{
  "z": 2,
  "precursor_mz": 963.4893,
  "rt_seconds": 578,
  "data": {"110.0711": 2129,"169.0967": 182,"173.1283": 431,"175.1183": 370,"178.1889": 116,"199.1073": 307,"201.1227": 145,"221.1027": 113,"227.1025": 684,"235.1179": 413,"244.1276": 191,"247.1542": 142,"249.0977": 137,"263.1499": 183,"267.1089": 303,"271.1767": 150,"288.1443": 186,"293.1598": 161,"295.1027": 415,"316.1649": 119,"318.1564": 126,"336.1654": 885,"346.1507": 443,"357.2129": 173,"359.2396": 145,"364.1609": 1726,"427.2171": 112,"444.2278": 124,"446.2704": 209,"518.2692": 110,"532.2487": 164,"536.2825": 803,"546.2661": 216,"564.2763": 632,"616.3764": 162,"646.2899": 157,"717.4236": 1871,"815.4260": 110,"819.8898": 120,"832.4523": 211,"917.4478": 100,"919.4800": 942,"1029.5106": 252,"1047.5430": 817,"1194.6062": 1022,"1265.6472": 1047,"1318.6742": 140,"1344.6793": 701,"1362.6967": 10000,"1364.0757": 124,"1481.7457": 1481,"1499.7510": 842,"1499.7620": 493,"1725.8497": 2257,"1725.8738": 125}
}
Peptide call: SLPEHPAFQSDTGISALR
Match probability: 99%
Modified residues: none
Theoretical neutral mass: 1924.9643 Da
Error: -0.1 ppm
Matched intensity: 87%
Observed mass: 1924.964 Da
Residues whose order the peaks leave open: S1-L2, P3-E4, G13-I14
Fragment annotation:
110.0711,imm(H)
169.0967,int PA
173.1283,a2
175.1183,y1
199.1073,int PE-28
201.1227,b2
227.1025,int PE
235.1179,int HP
249.0977,int EH-18
267.1089,int EH
271.1767,y2-17
316.1649,int PAF
346.1507,int PEH-18
359.2396,y3
364.1609,int PEH
427.2171,b4
446.2704,y4
532.2487,int PEHPA
536.2825,a5
546.2661,b5-18
564.2763,b5
616.3764,y6
717.4236,y7
815.4260,y8-17
819.8898,b16^2
832.4523,y8
919.4800,y9
1047.5430,y10
1194.6062,y11
1265.6472,y12
1344.6793,y13-18
1362.6967,y13
1481.7457,y14-18
1499.7620,y14
1725.8497,y16

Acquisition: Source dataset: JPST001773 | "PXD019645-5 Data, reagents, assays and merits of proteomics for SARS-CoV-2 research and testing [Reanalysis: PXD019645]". The protease used was trypsin. Data acquired on Orbitrap Fusion Lumos.